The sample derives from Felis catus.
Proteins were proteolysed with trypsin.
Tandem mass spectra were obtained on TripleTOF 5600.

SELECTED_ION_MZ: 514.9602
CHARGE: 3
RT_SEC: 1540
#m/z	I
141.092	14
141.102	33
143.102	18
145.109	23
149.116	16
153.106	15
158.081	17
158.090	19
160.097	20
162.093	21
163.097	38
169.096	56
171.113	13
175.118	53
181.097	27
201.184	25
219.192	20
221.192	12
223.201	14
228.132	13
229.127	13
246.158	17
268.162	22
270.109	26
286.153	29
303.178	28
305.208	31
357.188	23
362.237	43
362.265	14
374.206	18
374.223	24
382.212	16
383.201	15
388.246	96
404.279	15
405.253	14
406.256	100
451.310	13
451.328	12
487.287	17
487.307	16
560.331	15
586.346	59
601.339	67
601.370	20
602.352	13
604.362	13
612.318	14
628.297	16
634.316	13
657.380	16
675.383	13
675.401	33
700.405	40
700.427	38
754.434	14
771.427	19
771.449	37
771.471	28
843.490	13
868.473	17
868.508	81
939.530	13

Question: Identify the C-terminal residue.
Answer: Arginine [R].

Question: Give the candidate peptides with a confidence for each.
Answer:
1. [+304.2054]-TPTAPAVNLAGAR - probable, 90%

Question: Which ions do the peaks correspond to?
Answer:
175.118	y1
246.158	y2
303.178	y3
487.307	y5
601.339	y6
700.405	y7
771.449	y8
868.508	y9
939.530	y10
406.256	b1
604.362	b3
675.401	b4
843.490	b6
158.090	y1-17
229.127	y2-17
286.153	y3-17
357.188	y4-17
586.346	b3-18
657.380	b4-18
754.434	b5-18
141.102	internal AP-28
169.096	internal AP
171.113	internal AV
382.212	internal PAVN